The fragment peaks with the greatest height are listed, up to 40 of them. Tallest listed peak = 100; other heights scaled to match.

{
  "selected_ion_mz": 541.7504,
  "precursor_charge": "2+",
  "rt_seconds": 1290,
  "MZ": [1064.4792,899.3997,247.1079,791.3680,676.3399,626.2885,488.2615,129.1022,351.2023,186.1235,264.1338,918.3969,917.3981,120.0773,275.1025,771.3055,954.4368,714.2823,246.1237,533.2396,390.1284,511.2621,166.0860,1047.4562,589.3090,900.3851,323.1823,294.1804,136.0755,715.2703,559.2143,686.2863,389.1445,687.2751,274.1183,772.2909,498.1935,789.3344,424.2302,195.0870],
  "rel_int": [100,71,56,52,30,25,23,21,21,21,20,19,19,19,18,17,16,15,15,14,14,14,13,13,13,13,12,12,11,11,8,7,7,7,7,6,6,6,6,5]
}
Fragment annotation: y1 +F = 166.0860, y2 +K = 294.1804, y3 +G = 351.2023, y4 +H = 488.2615, y5 +T = 589.3090, y6 +S = 676.3399, y7 +D = 791.3680, y8 +Y = 954.4368, b2-H2O = 274.1183, b2-NH3 = 275.1025, b3-H2O = 389.1445, b3-NH3 = 390.1284, b6-H2O = 714.2823, b6-NH3 = 715.2703, b7-H2O = 771.3055, b7-NH3 = 772.2909, b8-H2O = 899.3997, b8-NH3 = 900.3851, a2 = 264.1338, precursor-NH3++ = 533.2396, internal GK = 186.1235, internal HG = 195.0870, internal HGK = 323.1823, internal THGK = 424.2302, imm Y = 136.0755
Peptide: QYDSTHGKF (secure)
Mods: none | Matched intensity: 57% | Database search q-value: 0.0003 | Protein match: Glyceraldehyde-3-phosphate dehydrogenase (GAPDH, P04406) | Protein positions: 48-56 | Organism: Homo sapiens | Neutral mass: 1081.486 Da | Residues the ladder does not order: none

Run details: Sample: Homo sapiens. Conditions of this sample: strain: C1R.B*35:01; material: B-lymphoblastoid cells; genotype: transfected with HLA-B*35:01; treatment: uninfected; extract: HLA class I peptides immunopurified with W6/32 antibody; fraction: pool 8. No protease was added before measurement. Instrument | Q Exactive.